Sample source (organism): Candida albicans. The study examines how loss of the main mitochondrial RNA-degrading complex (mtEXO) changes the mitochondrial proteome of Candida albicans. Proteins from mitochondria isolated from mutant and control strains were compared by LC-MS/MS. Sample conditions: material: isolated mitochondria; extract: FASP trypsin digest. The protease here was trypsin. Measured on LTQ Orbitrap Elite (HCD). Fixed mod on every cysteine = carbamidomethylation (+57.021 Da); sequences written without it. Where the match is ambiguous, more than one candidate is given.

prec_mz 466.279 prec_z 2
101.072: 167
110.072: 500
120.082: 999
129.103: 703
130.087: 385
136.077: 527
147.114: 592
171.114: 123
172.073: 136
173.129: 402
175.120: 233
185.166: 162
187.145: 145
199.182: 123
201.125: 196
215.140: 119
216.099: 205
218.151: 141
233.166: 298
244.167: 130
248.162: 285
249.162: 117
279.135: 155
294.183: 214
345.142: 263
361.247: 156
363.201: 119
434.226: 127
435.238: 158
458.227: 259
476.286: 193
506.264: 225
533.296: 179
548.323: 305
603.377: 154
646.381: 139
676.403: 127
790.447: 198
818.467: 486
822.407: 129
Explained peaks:
- y1, 147.114
- y2, 248.162
- y3, 361.247
- y5, 603.377
- y7, 818.467
- b2, 201.125
- b4, 458.227
- y1-18, 129.103
- y1-17, 130.087
- a2, 173.129
- int SQE, 345.142
- Q immonium, 101.072
Putative peptide: ISQELITK
Certainty: 0.99
PTMs: none
Chemical formula: C41H74N10O14
Theoretical neutral mass: 930.5386 Da
Share of listed intensity explained: 39%
Backbone bonds with an ion: 7 of 7
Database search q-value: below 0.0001
From protein: Enhancer of translation termination 1 (ETT1, Q5A0J9)
Residues: 345-352
Protein's organism: Candida albicans
Precursor neutral mass: 930.543 Da
Residues the ladder does not order: none